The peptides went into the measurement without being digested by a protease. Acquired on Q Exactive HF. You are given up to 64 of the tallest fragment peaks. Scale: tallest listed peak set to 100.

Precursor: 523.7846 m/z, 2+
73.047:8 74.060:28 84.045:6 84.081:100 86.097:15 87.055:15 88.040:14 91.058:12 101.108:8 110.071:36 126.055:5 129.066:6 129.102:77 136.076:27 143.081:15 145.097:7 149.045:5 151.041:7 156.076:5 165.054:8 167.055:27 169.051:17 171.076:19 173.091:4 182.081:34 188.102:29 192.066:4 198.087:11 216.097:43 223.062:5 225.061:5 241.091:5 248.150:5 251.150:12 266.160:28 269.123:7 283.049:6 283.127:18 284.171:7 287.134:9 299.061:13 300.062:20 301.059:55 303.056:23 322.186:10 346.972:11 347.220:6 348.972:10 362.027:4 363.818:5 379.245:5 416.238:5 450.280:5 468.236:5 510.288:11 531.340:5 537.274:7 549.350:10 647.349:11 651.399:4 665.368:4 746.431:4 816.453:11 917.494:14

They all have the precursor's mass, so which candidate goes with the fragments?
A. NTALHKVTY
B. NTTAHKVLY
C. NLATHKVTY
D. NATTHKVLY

A

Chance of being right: 0.99
Identified fragments:
| m/z | ion |
|---|---|
| 84.08 | immonium K-NH3 |
| 216.10 | b2+ |
| 110.07 | immonium H |
| 182.08 | y1+ |
| 188.10 | a2+ |
| 74.06 | immonium T |
| 136.08 | immonium Y |
| 283.13 | y2+ |
| 86.10 | immonium L/I |
| 87.06 | a1+ |
| 510.29 | y4+ |
| 647.35 | y5+ |
| 198.09 | b2-H2O+ |
| 322.19 | int. ALH |
| 287.13 | b3+ |
| 101.11 | immonium K |
| 269.12 | b3-H2O+ |
| 537.27 | b5+ |
| 450.28 | int. ALHK |
| 416.24 | y7++ |
| 379.25 | int. LHK |
| 746.43 | b7-H2O+ |
| 665.37 | b6+ |